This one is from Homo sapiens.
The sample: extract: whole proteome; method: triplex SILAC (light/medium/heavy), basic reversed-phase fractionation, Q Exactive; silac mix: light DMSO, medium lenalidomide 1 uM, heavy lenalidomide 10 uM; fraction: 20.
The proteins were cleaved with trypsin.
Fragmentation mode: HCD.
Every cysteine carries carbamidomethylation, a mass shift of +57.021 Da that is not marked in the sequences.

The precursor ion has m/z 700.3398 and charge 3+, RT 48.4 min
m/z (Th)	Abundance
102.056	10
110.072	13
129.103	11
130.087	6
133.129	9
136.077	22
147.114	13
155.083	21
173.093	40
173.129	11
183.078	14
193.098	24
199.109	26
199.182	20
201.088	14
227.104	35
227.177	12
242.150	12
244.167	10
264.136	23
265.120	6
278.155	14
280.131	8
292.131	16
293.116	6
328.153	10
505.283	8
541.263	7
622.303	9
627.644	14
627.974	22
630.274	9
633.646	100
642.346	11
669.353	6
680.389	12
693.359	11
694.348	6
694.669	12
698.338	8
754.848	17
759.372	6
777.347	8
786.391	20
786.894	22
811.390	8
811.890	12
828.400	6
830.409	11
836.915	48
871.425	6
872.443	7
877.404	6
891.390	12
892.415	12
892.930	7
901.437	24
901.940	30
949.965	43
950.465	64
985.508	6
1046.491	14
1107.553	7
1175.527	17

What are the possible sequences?
EAPETGEERDLMVHNIMK (confident)

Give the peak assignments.
633.646 is y16^3+, 950.465 is y16^2+ 13C, 836.915 is y14^2+, 949.965 is y16^2+, 173.093 is a2, 901.940 is y15^2+ 13C, 901.437 is y15^2+, 786.894 is y13^2+ 13C, 786.391 is y13^2+, 278.155 is y2, 201.088 is b2, 183.078 is b2-H2O, 110.072 is immonium H, 147.114 is y1, 694.669 is precursor-NH3^3+, 129.103 is y1-H2O, 642.346 is y5, 693.359 is y11^2+, 102.056 is a1, 328.153 is internal-PET, 505.283 is y4, 280.131 is b3-H2O, 892.930 is y15-NH3^2+, 828.400 is y14-NH3^2+, 130.087 is y1-NH3